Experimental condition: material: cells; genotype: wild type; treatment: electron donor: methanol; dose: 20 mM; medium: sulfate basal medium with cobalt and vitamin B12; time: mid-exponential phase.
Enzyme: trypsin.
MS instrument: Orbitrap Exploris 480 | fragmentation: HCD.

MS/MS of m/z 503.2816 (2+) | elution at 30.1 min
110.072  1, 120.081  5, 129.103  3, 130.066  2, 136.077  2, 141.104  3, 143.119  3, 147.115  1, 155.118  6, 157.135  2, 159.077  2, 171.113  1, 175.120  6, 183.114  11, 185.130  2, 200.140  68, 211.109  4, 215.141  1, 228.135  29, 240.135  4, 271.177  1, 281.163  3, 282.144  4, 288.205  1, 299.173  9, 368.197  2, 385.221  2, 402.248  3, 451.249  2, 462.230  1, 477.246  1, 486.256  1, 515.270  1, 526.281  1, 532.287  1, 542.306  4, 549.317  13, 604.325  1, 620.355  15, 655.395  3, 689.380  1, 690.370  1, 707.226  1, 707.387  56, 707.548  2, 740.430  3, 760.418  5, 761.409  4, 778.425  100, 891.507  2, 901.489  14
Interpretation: NLASAFNLR (near certain)
Molecular formula: C44H72N14O13
Monoisotopic mass: 1004.5403 Da
Backbone bonds with an ion: 8 of 8
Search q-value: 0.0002
Source protein: Uncharacterized protein (C3Y92_09470, A0A4P6HQD8)
Order not fixed by the main ion series: none
Annotation:
120.08	imm(F)
157.14	int LA-CO
159.08	int AS
175.12	y1
185.13	int LA
200.14	a2
211.11	b2-NH3
228.14	b2
271.18	a3
281.16	b3-H2O
282.14	b3-NH3
288.21	y2
299.17	b3
368.20	b4-H2O
385.22	y3-NH3
402.25	y3
532.29	y4-NH3
549.32	y4
620.36	y5
689.38	y6-H2O
707.39	y6
760.42	y7-H2O
778.43	y7
891.51	y8